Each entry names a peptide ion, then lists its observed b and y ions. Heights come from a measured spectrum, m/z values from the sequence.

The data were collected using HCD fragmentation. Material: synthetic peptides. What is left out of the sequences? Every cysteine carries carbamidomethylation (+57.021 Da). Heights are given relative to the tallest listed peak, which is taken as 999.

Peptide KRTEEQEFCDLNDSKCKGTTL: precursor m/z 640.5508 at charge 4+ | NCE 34
132.102	772	y1
233.150	818	y2
258.150	182	b4^2
285.203	136	b2
322.672	227	b5^2
386.701	454	b6^2
404.223	91	y7^2
447.739	454	y8^2
451.222	590	b7^2
505.253	136	y9^2
515.294	500	b4
519.314	227	y5
524.757	409	b8^2
553.589	91	y14^3
562.274	363	y10^2
604.772	136	b9^2
618.816	272	y11^2
644.336	908	b5
662.285	999	b10^2
676.330	590	y12^2
679.344	500	y6
756.345	772	y13^2
772.395	500	b6
807.439	182	y7
829.879	454	y14^2
833.362	136	b13^2
894.471	409	y8
901.437	636	b7
1009.498	227	y9
1048.506	182	b8
1123.541	227	y10

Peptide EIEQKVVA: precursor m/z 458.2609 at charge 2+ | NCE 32
189.123	999	y2
243.134	472	b2
372.177	55	b3
416.287	611	y4
500.235	111	b4
544.345	361	y5
628.330	278	b5
673.388	721	y6
727.398	777	b6
786.472	111	y7

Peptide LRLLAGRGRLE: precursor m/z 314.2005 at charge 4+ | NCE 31
270.192	460	b2
315.688	30	y5^2
344.198	500	y6^2
379.717	999	y7^2
380.904	120	y10^3
383.277	300	b3
417.246	90	y3
436.259	70	y8^2
474.267	50	y4
492.801	20	y9^2
496.361	90	b4

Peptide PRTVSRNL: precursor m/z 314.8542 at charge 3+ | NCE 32
127.584	70	b2^2
132.102	60	y1
178.108	110	b3^2
245.143	10	y4^2
246.145	70	y2
254.161	769	b2
271.158	30	b5^2
349.209	320	b6^2
355.209	340	b3
402.246	120	y3
406.230	320	b7^2
423.251	130	y7^2
454.277	60	b4
489.278	999	y4
541.309	70	b5
588.346	100	y5
689.394	50	y6

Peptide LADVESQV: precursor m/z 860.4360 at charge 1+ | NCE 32
185.128	120	b2
246.145	40	y2
300.155	999	b3
333.177	90	y3
399.224	170	b4
528.266	120	b5
615.298	40	b6
743.357	40	b7

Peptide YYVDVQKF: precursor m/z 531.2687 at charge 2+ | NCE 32
166.086	250	y1
294.181	719	y2
327.134	739	b2
422.240	240	y3
426.202	30	b3
521.308	230	y4
541.229	80	b4
636.335	539	y5
640.298	30	b5
735.404	999	y6
898.467	310	y7

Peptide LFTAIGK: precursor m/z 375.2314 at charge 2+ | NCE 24
147.113	240	y1
204.134	50	y2
261.160	120	b2
318.689	40	y6^2
362.207	80	b3
489.303	170	y5
603.350	20	b6
636.372	999	y6

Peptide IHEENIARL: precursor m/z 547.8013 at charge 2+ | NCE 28
251.150	320	b2
359.240	30	y3
380.193	80	b3
472.324	10	y4
482.254	60	b8^2
491.259	999	y8^2
509.235	20	b4
586.367	50	y5
623.278	10	b5
715.410	150	y6
736.362	10	b6
844.452	679	y7
981.511	30	y8

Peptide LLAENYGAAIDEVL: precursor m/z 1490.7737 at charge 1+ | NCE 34
227.175	999	b2
231.170	88	y2
298.213	764	b3
427.255	485	b4
541.298	353	b5
659.361	984	y6
704.361	676	b6
761.383	220	b7
832.420	529	b8
903.457	485	b9
1016.541	59	b10
1131.568	88	b11

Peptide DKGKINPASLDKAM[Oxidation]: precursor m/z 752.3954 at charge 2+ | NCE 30
244.129	400	b2
365.185	400	y3
429.246	400	b4
480.212	200	y4
542.330	400	b5
593.296	200	y5
630.834	400	y12^2
634.354	200	b12^2
656.373	999	b6
669.872	400	b13^2
680.328	200	y6
694.882	400	y13^2
848.418	999	y8
962.461	599	y9
1075.545	200	y10
1139.605	200	b11

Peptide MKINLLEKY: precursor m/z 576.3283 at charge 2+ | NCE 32
182.081	380	y1
260.143	659	b2
310.176	769	y2
373.227	480	b3
439.219	330	y3
485.791	20	b8^2
487.270	100	b4
510.808	450	y8^2
552.303	290	y4
600.354	240	b5
665.387	170	y5
713.438	210	b6
779.430	519	y6
842.480	290	b7
892.514	999	y7
970.575	70	b8
1020.609	210	y8